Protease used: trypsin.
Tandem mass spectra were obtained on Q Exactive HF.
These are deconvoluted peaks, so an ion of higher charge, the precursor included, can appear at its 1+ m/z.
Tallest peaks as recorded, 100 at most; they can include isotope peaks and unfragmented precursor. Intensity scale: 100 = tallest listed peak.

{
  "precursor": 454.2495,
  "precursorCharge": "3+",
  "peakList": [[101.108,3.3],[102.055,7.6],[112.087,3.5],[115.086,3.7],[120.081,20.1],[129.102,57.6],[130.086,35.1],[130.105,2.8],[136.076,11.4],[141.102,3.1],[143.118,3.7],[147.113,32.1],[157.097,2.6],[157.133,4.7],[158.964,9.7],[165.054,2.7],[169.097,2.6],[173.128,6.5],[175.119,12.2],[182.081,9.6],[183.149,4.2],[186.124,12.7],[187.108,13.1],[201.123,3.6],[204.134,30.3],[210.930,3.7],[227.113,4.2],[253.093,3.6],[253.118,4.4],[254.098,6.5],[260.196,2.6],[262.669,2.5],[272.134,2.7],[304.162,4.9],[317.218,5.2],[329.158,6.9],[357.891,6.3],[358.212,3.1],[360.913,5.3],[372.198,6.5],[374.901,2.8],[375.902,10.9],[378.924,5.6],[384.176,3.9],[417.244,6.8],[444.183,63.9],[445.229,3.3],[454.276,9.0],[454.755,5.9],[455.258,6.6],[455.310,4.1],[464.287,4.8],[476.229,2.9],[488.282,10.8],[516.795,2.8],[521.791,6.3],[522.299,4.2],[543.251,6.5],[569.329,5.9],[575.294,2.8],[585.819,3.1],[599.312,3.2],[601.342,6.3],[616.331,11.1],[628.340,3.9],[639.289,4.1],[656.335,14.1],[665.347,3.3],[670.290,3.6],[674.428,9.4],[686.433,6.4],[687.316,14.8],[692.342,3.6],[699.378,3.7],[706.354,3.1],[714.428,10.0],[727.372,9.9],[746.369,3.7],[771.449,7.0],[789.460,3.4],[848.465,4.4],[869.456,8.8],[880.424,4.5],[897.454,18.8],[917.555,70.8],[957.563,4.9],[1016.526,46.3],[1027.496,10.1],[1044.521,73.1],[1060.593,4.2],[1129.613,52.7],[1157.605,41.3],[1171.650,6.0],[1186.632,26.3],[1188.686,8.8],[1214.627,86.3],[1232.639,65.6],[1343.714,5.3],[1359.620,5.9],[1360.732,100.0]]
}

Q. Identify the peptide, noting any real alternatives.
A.
#1 GDRDSRPLFLGK (almost certain)

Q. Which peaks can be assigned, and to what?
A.
  101.108 Imm-K
  112.087 Imm-R-NH3
  120.081 Imm-F
  129.102 y1-H2O
  130.086 y1-NH3
  130.105 y1-H2O iso1
  147.113 y1
  186.124 y2-H2O
  187.108 y2-NH3
  204.134 y2
  272.134 int(DR)
  317.218 y3
  329.158 b3
  358.212 int(PLF)
  384.176 b7-NH3++
  444.183 b4
  454.276 int(SRPL)
  464.287 y4
  516.795 y9++
  670.290 b6-NH3
  674.428 y6
  687.316 b6
  869.456 a8
  880.424 b8-NH3
  897.454 b8
  917.555 y8
  1016.526 a9
  1027.496 b9-NH3
  1044.521 b9
  1129.613 a10
  1157.605 b10
  1171.650 y10-NH3
  1186.632 a11
  1188.686 y10
  1214.627 b11
  1360.732 precursor